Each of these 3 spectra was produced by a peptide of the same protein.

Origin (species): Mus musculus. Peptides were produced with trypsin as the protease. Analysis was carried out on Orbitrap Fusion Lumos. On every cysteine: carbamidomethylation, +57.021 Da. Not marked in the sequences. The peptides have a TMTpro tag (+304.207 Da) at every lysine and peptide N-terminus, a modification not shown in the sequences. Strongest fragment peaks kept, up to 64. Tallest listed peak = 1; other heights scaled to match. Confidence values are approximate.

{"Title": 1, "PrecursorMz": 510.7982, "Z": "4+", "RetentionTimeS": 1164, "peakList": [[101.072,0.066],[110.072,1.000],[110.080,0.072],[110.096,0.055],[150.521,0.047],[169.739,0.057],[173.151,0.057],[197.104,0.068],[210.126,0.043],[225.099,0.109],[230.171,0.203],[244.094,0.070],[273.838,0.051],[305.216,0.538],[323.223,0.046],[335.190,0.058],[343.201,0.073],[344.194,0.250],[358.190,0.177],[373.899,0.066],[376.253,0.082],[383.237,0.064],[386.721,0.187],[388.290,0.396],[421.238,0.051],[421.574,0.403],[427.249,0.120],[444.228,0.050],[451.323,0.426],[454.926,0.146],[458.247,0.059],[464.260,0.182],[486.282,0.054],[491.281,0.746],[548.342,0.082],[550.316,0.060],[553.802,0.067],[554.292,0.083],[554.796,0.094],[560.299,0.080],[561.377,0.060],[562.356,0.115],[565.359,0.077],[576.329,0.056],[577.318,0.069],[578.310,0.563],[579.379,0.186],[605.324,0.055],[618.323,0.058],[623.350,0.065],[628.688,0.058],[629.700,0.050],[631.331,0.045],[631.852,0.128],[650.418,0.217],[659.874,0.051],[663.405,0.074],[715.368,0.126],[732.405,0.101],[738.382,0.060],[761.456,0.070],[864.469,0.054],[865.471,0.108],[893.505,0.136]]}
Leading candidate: ADSHKDQAQK
Reliability: 99%
Competing matches: none
Fragment assignments: 110.072: H immonium, 491.281: b2, 578.310: b3, 305.216: whole tag, 451.323: y1, 421.574: b6³⁺, 650.418: y3, 579.379: y2, 464.260: b7³⁺, 358.190: b4²⁺, 893.505: y5, 631.852: b6²⁺, 715.368: b4, 562.356: y2-NH3, 225.099: int. SH, 548.342: int. KD, 376.253: b1, 560.299: b3-H2O, 663.405: y6²⁺, 244.094: int. DQ, 761.456: y4-NH3, 197.104: int. SH-CO, 101.072: Q immonium, 623.350: b6-NH3²⁺, 550.316: a3

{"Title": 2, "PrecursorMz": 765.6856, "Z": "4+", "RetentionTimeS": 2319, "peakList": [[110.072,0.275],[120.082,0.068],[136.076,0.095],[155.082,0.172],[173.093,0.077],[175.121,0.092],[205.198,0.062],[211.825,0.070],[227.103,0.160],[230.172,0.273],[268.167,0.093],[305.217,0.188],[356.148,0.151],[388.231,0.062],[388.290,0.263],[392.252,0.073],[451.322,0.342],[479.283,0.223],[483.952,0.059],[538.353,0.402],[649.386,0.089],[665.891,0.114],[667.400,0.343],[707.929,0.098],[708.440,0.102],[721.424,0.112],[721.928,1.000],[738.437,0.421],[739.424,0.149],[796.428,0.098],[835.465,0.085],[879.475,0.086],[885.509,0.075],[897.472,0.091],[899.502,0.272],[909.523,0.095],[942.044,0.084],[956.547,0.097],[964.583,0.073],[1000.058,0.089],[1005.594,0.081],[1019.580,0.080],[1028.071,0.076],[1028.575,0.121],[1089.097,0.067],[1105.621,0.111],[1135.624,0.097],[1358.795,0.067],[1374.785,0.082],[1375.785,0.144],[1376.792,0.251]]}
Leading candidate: SSPYGTLKPEEISGPGLAESK
Reliability: 99%
Competing matches: none
Fragment assignments: 721.928: b8²⁺, 738.437: y4, 538.353: y2, 667.400: y3, 451.322: y1, 899.502: b11²⁺, 479.283: b2, 305.217: whole tag, 155.082: int. GP, 227.103: int. PE, 356.148: int. PEE, 1028.575: b14²⁺ isotope, 796.428: b5, 136.076: Y immonium, 268.167: int. PGL, 897.472: b6, 649.386: y3-H2O, 1005.594: y7, 1028.071: b14²⁺, 964.583: int. PYGTLK, 392.252: b1

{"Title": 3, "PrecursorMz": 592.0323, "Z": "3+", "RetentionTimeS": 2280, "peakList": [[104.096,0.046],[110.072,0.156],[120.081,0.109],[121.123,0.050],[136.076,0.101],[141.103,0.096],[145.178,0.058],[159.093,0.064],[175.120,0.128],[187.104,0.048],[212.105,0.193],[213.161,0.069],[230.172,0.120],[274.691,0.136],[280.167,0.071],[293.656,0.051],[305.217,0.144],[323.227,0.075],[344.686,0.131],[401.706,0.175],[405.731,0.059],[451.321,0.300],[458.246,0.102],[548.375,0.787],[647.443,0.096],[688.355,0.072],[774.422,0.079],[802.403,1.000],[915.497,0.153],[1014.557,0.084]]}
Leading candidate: GNDPNIVIVPK
Reliability: 99%
Competing matches: none
Fragment assignments: 802.403: b5, 548.375: y2, 451.321: y1, 212.105: int. PN, 915.497: b6, 305.217: whole tag, 274.691: y2²⁺, 647.443: y3, 1014.557: b7, 688.355: b4, 213.161: int. IV

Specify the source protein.
Protein PRRC2B (Prrc2b, Q7TPM1).

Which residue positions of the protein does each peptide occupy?
GNDPNIVIVPK (72-82), SSPYGTLKPEEISGPGLAESK (1006-1026), ADSHKDQAQK (1027-1036).

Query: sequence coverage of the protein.
Coverage 3% (42/1486 residues).